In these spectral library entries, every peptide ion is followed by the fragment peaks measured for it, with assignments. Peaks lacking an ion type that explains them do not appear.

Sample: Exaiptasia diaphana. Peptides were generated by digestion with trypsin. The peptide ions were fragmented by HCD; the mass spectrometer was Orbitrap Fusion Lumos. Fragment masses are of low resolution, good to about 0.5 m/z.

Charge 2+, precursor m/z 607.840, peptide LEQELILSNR
<peaks>
mz[175.07] = 0.35 (y1),
mz[215.12] = 0.58 (a2),
mz[243.20] = 0.47 (b2),
mz[371.20] = 0.37 (b3),
mz[376.31] = 0.53 (y3),
mz[489.34] = 1.00 (y4),
mz[500.24] = 0.33 (b4),
mz[602.42] = 0.83 (y5),
mz[603.40] = 0.30 (y5 isotope),
mz[715.53] = 0.69 (y6),
mz[716.50] = 0.37 (y6 isotope),
mz[839.52] = 0.56 (b7),
mz[844.54] = 0.74 (y7),
mz[845.41] = 0.39 (y7 isotope),
mz[972.63] = 0.79 (y8),
mz[973.60] = 0.39 (y8 isotope)
</peaks>
Assignment confidence: secure